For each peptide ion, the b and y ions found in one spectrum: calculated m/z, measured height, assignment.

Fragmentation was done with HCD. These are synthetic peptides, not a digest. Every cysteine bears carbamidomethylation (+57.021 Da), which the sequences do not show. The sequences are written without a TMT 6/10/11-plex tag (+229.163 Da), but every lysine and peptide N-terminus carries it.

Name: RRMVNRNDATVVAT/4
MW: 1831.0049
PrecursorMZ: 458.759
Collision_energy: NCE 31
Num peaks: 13
120.066 51 y(1)
191.103 16 y(2)
271.690 1 b(2)++
424.570 27 b(8)+++
448.249 4 b(9)+++
481.932 44 b(10)+++
514.954 100 b(11)+++
547.977 79 b(12)+++
571.656 25 b(13)+++
636.351 2 b(8)++
722.394 2 b(10)++
771.928 15 b(11)++
821.462 4 b(12)++

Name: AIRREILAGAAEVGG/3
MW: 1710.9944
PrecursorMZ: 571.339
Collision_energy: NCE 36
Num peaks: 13
133.061 18 y(2)
232.129 7 y(3)
301.207 2 b(1)
363.750 2 b(4)++
428.272 4 b(5)++
484.814 3 b(6)++
541.356 3 b(7)++
576.874 4 b(8)++
605.385 7 b(9)++
640.904 25 b(10)++
676.422 33 b(11)++
740.943 100 b(12)++
790.478 4 b(13)++

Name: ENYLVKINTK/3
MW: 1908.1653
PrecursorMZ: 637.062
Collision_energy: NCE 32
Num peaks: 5
591.366 100 y(3)
603.368 100 b(6)++
659.910 50 b(7)++
704.450 50 y(4)
775.987 50 y(9)++

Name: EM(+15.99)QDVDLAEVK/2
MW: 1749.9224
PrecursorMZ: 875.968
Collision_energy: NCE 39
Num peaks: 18
359.213 75 b(1)
376.276 100 y(1)
475.344 66 y(2)
506.248 7 b(2)
604.387 32 y(3)
634.307 3 b(3)
675.424 33 y(4)
749.334 13 b(4)
788.508 47 y(5)
848.402 3 b(5)
903.535 16 y(6)
963.429 11 b(6)
1002.603 19 y(7)
1076.513 4 b(7)
1117.630 6 y(8)
1147.550 2 b(8)
1245.689 4 y(9)
1276.593 2 b(9)